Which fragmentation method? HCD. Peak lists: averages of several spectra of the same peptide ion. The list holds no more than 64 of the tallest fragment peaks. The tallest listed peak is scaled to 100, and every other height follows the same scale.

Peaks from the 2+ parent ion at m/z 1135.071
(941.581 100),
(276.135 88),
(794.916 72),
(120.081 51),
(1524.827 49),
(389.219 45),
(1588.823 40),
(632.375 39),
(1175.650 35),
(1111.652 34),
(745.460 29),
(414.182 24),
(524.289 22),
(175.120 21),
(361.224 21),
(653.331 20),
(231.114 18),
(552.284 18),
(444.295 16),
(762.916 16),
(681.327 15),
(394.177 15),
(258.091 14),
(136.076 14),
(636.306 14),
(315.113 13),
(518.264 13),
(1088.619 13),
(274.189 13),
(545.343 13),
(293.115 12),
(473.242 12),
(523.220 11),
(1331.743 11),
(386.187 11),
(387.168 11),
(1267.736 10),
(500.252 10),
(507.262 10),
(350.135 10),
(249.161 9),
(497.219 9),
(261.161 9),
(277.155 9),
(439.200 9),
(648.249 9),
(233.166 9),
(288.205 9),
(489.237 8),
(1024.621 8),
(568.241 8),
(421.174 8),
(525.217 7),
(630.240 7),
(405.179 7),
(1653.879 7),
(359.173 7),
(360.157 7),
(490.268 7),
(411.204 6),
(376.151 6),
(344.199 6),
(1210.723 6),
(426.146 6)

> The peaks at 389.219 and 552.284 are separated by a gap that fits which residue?
Peak-to-peak difference 163.065; matches tyrosine (Y), residue mass 163.063.

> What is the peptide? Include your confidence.
  GAFLYEPC[Carbamidomethyl]GVSM[Oxidation]PVLSTGVLR (very high, 99%)

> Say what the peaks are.
175.120 is y1, 288.205 is y2, 444.295 is y4, 545.343 is y5, 632.375 is y6, 745.460 is y7, 941.581 is y9, 1088.619 is y10, 1175.650 is y11, 1331.743 is y13, 1588.823 is y15, 794.916 is y15(2+), 276.135 is b3, 389.219 is b4, 552.284 is b5, 681.327 is b6, 1024.621 is y10-CH4SO, 1111.652 is y11-CH4SO, 1210.723 is y12-CH4SO, 1267.736 is y13-CH4SO, 1524.827 is y15-CH4SO, 762.916 is y15-CH4SO(2+), 1653.879 is y16-CH4SO, 361.224 is a4, 524.289 is a5, 653.331 is a6, 233.166 is internal FL-CO, 249.161 is internal LY-CO, 258.091 is internal PC[Carbamidomethyl], 261.161 is internal FL, 277.155 is internal LY, 293.115 is internal YE, 315.113 is internal PC[Carbamidomethyl]G, 414.182 is internal PC[Carbamidomethyl]GV, 648.249 is internal PC[Carbamidomethyl]GVSM[Oxidation], 120.081 is immonium F, 136.076 is immonium Y